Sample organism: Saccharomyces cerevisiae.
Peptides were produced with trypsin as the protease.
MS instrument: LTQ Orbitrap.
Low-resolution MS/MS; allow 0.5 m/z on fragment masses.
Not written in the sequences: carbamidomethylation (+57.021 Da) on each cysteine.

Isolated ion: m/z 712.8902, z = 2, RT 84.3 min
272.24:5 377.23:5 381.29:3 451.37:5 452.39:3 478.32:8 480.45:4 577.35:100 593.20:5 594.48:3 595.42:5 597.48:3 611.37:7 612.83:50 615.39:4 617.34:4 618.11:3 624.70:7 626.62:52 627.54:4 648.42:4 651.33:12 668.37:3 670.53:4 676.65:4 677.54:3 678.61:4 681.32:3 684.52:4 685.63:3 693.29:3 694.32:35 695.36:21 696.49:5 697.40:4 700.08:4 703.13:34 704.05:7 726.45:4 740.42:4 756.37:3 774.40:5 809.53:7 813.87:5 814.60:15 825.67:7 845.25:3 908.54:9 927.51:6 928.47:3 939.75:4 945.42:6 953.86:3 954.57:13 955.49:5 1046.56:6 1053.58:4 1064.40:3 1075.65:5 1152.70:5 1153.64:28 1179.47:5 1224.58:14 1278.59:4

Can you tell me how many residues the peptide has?
Residues: 13.

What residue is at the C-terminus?
K (lysine).

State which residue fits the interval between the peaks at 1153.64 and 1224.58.
The interval measures 70.94 and matches alanine (A), residue mass 71.04.

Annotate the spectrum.
b_3 (272.24), y_4 (480.45), y_10 2+ or y_5-NH3 (577.35), y_5 (594.48), b_6 (611.37), y_11 2+ (612.83), y_6 (651.33), b_7-H2O (756.37), b_7 (774.40), y_7 (814.60), b_9 (945.42), y_10 (1153.64), y_11 (1224.58)

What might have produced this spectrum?
SIAPEIYGNLDVK(+6) 0.99

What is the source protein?
DNA replication licensing factor MCM7 (MCM7, P38132), residues 417 to 429.